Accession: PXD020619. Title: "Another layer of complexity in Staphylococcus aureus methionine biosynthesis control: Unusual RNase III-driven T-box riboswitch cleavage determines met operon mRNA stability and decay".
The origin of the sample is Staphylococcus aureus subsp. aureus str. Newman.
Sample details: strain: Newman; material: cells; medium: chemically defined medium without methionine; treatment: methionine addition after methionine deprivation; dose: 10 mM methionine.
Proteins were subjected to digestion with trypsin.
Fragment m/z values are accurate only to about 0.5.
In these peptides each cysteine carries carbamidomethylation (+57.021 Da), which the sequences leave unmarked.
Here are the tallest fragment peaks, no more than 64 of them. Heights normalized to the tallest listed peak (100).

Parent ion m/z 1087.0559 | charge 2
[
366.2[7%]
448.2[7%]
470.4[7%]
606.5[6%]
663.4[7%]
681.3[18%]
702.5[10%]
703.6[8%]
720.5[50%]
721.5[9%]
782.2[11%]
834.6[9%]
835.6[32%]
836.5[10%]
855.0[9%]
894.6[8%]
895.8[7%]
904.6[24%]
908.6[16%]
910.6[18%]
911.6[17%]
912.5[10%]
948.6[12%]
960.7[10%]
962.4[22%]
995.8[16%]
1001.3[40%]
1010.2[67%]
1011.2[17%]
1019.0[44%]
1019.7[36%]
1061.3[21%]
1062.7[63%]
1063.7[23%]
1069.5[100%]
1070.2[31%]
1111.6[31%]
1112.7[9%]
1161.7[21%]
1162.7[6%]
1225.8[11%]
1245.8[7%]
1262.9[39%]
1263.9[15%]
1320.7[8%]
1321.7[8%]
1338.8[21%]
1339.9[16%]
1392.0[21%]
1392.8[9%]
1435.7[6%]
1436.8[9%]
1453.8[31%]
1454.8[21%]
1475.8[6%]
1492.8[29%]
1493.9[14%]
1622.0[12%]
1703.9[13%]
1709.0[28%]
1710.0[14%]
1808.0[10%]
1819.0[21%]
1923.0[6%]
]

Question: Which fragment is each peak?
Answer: 366.2 b3 | 448.2 b4-NH3 | 470.4 y4 | 606.5 y5 | 663.4 b6-H2O | 681.3 b6 | 702.5 y6-H2O | 720.5 y6 | 721.5 y6 isotope | 835.6 y7 | 836.5 y7 isotope | 855.0 y15++ | 894.6 b8-NH3 | 904.6 y16++ | 948.6 y8 | 960.7 b17++ | 962.4 y17++ | 1010.2 b18++ or y18-H2O++ | 1019.0 y18++ | 1062.7 y9 | 1063.7 y9 isotope | 1111.6 b10 | 1112.7 b10 isotope | 1161.7 y10 | 1162.7 y10 isotope | 1225.8 b11 | 1245.8 y11-NH3 | 1262.9 y11 | 1263.9 y11 isotope | 1320.7 b12-H2O | 1321.7 b12-NH3 | 1338.8 b12 | 1339.9 b12 isotope | 1392.0 y12 | 1392.8 y12 isotope | 1435.7 b13-H2O | 1436.8 b13-NH3 | 1453.8 b13 | 1454.8 b13 isotope | 1475.8 y13-NH3 | 1492.8 y13 | 1493.9 y13 isotope | 1622.0 y14 | 1703.9 b15 | 1709.0 y15 | 1710.0 y15 isotope | 1808.0 y16 | 1819.0 b16 | 1923.0 y17

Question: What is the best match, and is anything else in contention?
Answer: K[Label:13C(6)15N(2)]NDVSETETVNIDNK[Label:13C(6)15N(2)]DTVK[Label:13C(6)15N(2)] [0.99]

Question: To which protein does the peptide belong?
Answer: Uncharacterized protein (NWMN_1631, A0A0H3KH29), residues 367 to 385.

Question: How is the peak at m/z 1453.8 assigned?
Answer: The identity of the m/z 1453.8 peak is b13: the first 13 residues (KNDVSETETVNID), charge 1+.

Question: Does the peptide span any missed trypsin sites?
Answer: No missed sites.

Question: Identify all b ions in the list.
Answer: b3, b6, b10, b11, b12, b13, b15, b16 and b17.